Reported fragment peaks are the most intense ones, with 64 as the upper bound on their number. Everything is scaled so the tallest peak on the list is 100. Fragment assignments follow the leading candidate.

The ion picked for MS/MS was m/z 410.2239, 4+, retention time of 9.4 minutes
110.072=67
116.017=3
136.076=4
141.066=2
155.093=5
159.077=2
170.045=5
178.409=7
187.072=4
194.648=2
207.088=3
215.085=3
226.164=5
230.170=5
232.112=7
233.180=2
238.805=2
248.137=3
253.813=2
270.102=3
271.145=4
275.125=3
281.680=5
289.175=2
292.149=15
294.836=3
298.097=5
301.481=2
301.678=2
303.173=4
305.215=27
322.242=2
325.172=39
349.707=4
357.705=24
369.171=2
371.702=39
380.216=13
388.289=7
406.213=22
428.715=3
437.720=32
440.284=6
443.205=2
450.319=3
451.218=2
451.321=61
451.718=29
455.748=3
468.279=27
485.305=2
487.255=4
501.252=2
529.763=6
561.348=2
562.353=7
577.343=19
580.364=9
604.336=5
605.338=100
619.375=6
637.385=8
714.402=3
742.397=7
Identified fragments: 110.072 [Imm-H], 136.076 [Imm-Y], 159.077 [internal GE-CO], 187.072 [internal GE], 226.164 [y1++], 248.137 [b3+++], 270.102 [internal HC(+57.02)-CO], 275.125 [internal HH], 281.680 [y2-H2O++], 298.097 [internal HC(+57.02)], 301.481 [b4+++], 303.173 [b2++], 305.215 [cleaved tag], 371.702 [b3++], 440.284 [a1], 451.321 [y1], 451.718 [b4++], 468.279 [b1], 501.252 [b5++], 529.763 [b6++], 562.353 [y2-H2O], 577.343 [a2], 580.364 [y2], 605.338 [b2], 619.375 [y3-H2O], 637.385 [y3], 714.402 [a3], 742.397 [b3]
Best hit: (+304.21)-YHHC(+57.02)VGEK(+304.21)
Match confidence: 99%
Calculated mass: 1636.8641 Da; Precursor mass error: +1.5 ppm; Matched intensity: 66%; From protein: 5'(3')-deoxyribonucleotidase, cytosolic type (NT5C, Q8TCD5); Species: Homo sapiens; Residues the ladder does not order: none

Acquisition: Sample species: Homo sapiens. Conditions of this sample: strain: HCT116; material: cell lysate; extract: soluble fraction after 48-58 °C heat gradient; multiplexed treatments: water control, O-acetyl-ADP-ribose, ADP-ribose, nicotinamide, NAD, AMP (1 mM each). Digest: trypsin. Mass spectrometer Orbitrap Fusion Lumos, fragmentation HCD.